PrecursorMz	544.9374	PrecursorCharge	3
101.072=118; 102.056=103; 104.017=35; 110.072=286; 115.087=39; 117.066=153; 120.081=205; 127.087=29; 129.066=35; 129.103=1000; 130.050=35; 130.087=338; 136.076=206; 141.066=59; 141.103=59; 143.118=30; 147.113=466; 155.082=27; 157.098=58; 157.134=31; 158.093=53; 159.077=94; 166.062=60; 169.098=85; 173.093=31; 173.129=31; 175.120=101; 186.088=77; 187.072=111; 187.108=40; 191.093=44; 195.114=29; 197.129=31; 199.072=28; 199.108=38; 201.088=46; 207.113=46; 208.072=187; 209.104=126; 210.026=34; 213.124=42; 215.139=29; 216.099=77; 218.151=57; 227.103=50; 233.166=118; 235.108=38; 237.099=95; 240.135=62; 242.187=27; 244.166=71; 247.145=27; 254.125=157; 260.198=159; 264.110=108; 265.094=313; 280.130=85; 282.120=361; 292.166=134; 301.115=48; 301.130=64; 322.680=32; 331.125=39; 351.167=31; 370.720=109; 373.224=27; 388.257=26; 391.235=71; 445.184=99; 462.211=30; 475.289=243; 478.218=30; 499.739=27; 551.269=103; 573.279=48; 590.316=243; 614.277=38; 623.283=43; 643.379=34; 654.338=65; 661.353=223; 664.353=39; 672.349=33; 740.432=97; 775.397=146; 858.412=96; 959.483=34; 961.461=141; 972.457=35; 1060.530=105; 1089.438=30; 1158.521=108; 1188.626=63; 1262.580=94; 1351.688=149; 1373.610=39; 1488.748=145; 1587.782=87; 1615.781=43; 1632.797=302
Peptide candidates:
  SH(+57.02)YKVGENADSQIK (uncertain, 55%)
  (+57.02)-SHYKVGENADSQIK (outside chance, 30%)
Neutral mass: 1631.790 Da
Labelled peaks (best match): 101.072 imm Q; 102.056 imm E; 110.072 imm H; 129.103 y1-H2O+; 130.087 y1-NH3+; 136.076 imm Y; 147.113 y1+; 157.098 VG internal; 158.093 NA-CO internal; 159.077 GE-CO internal; 186.088 NA internal; 187.072 GE internal; 216.099 SQ internal; 242.187 y2-H2O+; 254.125 a2+; 260.198 y2+; 264.110 b2-H2O+; 282.120 b2+; 292.166 YK internal; 301.115 GEN internal; 331.125 DSQ internal; 388.257 y3+; 391.235 YKV internal; 445.184 b3+; 475.289 y4+; 478.218 b8-NH3++; 573.279 b4+; 590.316 y5+; 614.277 b11-H2O++; 623.283 b11++; 654.338 b5-H2O+; 661.353 y6+; 672.349 b5+; 775.397 y7+; 858.412 b7+; 961.461 y9+; 972.457 b8+; 1060.530 y10+; 1158.521 b10+; 1188.626 y11+; 1351.688 y12+; 1373.610 b12+; 1632.797 prec+

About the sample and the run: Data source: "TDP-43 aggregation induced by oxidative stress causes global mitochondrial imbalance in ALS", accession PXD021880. The sample was taken from Mus musculus. Enzyme used for proteolysis: trypsin. Spectrometer: Q Exactive HF. Charge deconvolution was applied to those fragments whose charge was readable.